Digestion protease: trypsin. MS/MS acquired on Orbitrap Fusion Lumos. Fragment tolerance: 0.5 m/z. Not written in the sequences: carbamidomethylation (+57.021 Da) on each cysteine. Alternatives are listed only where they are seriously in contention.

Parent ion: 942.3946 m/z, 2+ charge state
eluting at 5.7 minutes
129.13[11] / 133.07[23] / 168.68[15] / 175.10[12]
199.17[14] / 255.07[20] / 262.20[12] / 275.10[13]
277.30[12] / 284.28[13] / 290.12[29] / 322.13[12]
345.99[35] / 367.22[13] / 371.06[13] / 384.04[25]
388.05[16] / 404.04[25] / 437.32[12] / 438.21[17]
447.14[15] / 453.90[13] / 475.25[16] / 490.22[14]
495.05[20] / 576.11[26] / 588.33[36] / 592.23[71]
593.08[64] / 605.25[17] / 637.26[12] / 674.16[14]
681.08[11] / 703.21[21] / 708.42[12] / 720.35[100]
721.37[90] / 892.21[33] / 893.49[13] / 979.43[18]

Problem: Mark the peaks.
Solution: 175.10 y1 +R, 495.05 y3 +CC, 592.23 y4 +P, 720.35 y5 +K, 892.21 y7 +GD, 979.43 y8 +S, 490.22 y8(2+), 588.33 y10(2+) +PV, 345.99 b3 +ANC, 475.25 b4 +E, 703.21 y5-NH3, 605.25 b5-NH3, 447.14 a4

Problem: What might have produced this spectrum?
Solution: ANCEFSPVSGDKPCCR - 0.99

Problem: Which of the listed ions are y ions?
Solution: y1, y3, y4, y5, y7, y8 and y10.